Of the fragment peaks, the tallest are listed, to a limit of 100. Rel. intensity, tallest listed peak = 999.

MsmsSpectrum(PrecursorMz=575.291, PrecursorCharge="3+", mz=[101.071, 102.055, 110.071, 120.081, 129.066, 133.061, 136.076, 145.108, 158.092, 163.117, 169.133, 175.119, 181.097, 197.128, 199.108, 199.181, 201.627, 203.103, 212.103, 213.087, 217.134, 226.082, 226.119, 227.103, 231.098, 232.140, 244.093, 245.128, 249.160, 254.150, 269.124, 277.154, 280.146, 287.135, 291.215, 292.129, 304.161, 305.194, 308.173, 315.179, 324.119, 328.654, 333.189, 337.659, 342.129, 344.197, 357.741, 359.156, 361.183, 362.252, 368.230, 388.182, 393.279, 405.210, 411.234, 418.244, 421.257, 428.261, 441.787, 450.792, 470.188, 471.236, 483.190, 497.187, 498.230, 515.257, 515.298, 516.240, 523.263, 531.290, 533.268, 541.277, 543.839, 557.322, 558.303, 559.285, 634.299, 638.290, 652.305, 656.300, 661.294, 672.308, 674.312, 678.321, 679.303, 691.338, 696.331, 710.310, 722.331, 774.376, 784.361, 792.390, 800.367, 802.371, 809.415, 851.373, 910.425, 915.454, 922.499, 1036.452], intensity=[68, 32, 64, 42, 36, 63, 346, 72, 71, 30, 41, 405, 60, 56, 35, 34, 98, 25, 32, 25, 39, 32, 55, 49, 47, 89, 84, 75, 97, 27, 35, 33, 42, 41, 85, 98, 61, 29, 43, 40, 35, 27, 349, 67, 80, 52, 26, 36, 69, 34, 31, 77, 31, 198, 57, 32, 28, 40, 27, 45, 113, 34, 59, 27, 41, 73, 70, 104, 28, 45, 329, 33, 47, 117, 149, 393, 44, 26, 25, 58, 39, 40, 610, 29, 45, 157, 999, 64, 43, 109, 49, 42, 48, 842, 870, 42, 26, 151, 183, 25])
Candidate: (+144.10)-STPEDQILYQTER
Confidence: very high
PTMs: an iTRAQ 4-plex tag on the N-terminus
Share of listed intensity explained: 74%
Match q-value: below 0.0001
From protein: Malectin (Mlec, Q6ZQI3)
Position in protein: 90-102
Protein's organism: Mus musculus
Neutral mass: 1722.851 Da
Assignments: {"Q immonium": 101.071, "E immonium": 102.055, "Y immonium": 136.076, "cleaved tag": 145.108, "y1-NH3": 158.092, "y1": 175.119, "int. TP-H2O": 181.097, "int. TP": 199.108, "int. TE-CO": 203.103, "int. TE-H2O": 213.087, "int. PE": 227.103, "int. TE": 231.098, "b1": 232.140, "int. DQ": 244.093, "int. LY-CO": 249.160, "int. LY": 277.154, "y2-NH3": 287.135, "int. YQ": 292.129, "y2": 304.161, "a2": 305.194, "b2-H2O": 315.179, "int. PED-H2O": 324.119, "b2": 333.189, "int. PED": 342.129, "int. QTE": 359.156, "y3-NH3": 388.182, "y3": 405.210, "int. PEDQ": 470.188, "y4-H2O": 515.257, "y4-NH3": 516.240, "a4": 531.290, "y4": 533.268, "b4-H2O": 541.277, "b4": 559.285, "b5-H2O": 656.300, "b5": 674.312, "y5-H2O": 678.321, "y5-NH3": 679.303, "y5": 696.331, "a6": 774.376, "b6-H2O": 784.361, "y6-NH3": 792.390, "b6": 802.371, "y6": 809.415, "b7": 915.454, "y7": 922.499}

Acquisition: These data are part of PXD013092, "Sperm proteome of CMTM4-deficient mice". The material is from Mus musculus. Sample conditions: material: sperm; itraq mix: Cmtm4 knockout and wild type. Proteins were subjected to digestion with trypsin. The instrument used was Q Exactive.